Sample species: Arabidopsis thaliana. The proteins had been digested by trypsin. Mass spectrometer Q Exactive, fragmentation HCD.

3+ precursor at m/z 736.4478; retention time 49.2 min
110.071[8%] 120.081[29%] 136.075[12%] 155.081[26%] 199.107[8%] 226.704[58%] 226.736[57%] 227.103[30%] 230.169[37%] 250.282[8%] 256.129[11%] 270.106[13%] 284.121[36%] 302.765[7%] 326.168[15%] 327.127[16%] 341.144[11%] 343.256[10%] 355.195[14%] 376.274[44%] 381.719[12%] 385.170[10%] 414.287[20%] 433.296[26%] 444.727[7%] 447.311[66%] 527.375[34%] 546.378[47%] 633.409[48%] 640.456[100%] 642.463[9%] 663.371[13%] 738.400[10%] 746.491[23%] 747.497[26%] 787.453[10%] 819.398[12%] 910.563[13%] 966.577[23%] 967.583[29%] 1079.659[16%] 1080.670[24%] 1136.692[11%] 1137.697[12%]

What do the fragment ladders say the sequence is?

Precursor neutral mass is 2206.322 Da (m/z 736.4478, charge state 3+).

y ions read from the C-terminal end; the starting point is water plus a proton (19.018):
y1 376.274: +357.256 = K(+229.16)
y2 447.311: +71.037 = A
y3 546.378: +99.067 = V
y4 633.409: +87.031 = S
y5 746.491: +113.082 = L/I
From the final y ion to the whole peptide (MH+): 1460.84 = a gap of unknown composition

b ladder, starting at 1.007 for a proton, read from the N-terminus:
b1 343.256: +342.249 = L/I with the terminal +229.16
b2 414.287: +71.031 = A
b3 527.375: +113.088 = L/I
b4 640.456: +113.081 = L/I
b? 966.577: +326.121 = a gap consistent with Y + Y
b? 1079.659: +113.082 = L/I
b? 1136.692: +57.033 = G

b 1136.692 plus y 746.491 differs from the neutral mass plus two protons by 325.15 = a gap of unknown composition

Together the steps give [+229.1629]-LALL[326.121 Da]LG[325.15 Da]LSVAK[+229.1629], with each open stretch written as its mass. L is written for L/I.

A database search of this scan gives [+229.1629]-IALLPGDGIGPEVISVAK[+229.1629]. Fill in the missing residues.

The gap of 326.121 is PGDG, calculated 326.123.
The gap of 325.15 is PEV, calculated 325.164.
Its calculated mass is 2206.334 Da, and the precursor gives 2206.322.

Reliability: 0.99
Annotated peaks:
640.456,b4
447.311,y2
633.409,y4
546.378,y3
376.274,y1
230.169,cleaved tag
284.121,internal GPE
527.375,b3
227.103,internal PE
155.081,internal PG
966.577,b8
746.491,y5
414.287,b2
327.127,internal PGDG
1079.659,b9
326.168,internal PEV
270.106,internal PGD
1137.697,b10 isotope
1136.692,b10
343.256,b1
199.107,internal PE-CO